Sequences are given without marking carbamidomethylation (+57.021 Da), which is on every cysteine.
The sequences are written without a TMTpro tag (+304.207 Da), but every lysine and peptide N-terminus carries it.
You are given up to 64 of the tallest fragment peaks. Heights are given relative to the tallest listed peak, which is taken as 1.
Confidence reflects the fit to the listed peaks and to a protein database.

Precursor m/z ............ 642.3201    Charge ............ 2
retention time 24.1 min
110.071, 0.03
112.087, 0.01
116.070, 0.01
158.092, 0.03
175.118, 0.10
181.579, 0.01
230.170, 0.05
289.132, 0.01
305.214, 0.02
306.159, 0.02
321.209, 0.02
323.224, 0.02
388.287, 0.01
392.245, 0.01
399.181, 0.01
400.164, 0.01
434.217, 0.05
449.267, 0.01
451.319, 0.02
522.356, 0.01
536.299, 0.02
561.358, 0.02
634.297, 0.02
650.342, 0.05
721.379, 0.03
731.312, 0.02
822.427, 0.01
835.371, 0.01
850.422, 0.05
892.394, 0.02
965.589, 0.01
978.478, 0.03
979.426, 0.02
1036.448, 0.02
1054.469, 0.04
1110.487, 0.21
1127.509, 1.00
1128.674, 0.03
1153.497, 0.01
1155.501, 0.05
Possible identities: {"SGSNAEQMR": "99%"}
PTMs: only the fixed ones | Chemical formula: C44[13C]7H87N15[15N]2O19S | Mass error: -0.3 ppm | Intensity explained: 25% | Protein: Rho guanine nucleotide exchange factor 2 (Arhgef2, Q60875) | Position in protein: 328-336 | Order taken from the database: none
Peaks accounted for:
110.071, 0.03 "unknown"
112.087, 0.01 "Imm-R-NH3"
116.070, 0.01 "unknown"
158.092, 0.03 "y1-NH3"
175.118, 0.10 "y1"
181.579, 0.01 "unknown"
230.170, 0.05 "unknown"
289.132, 0.01 "y2-NH3"
305.214, 0.02 "whole tag"
306.159, 0.02 "y2"
321.209, 0.02 "unknown"
323.224, 0.02 "unknown"
388.287, 0.01 "unknown"
392.245, 0.01 "b1"
399.181, 0.01 "unknown"
400.164, 0.01 "unknown"
434.217, 0.05 "y3"
449.267, 0.01 "b2"
451.319, 0.02 "unknown"
522.356, 0.01 "unknown"
536.299, 0.02 "b3"
561.358, 0.02 "unknown"
634.297, 0.02 "y5"
650.342, 0.05 "b4"
721.379, 0.03 "b5"
731.312, 0.02 "y6-NH3"
822.427, 0.01 "a6"
835.371, 0.01 "y7"
850.422, 0.05 "b6"
892.394, 0.02 "y8"
965.589, 0.01 "unknown"
978.478, 0.03 "b7"
979.426, 0.02 "unknown"
1036.448, 0.02 "unknown"
1054.469, 0.04 "unknown"
1110.487, 0.21 "unknown"
1127.509, 1.00 "unknown"
1128.674, 0.03 "unknown"
1153.497, 0.01 "unknown"
1155.501, 0.05 "unknown"

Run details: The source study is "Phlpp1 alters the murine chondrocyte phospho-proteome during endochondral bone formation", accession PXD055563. Source organism: Mus musculus. Experimental condition: material: chondrocytes; extract: total protein (unenriched); fraction: 01. The proteins had been digested by trypsin. Measured on Orbitrap Fusion Lumos.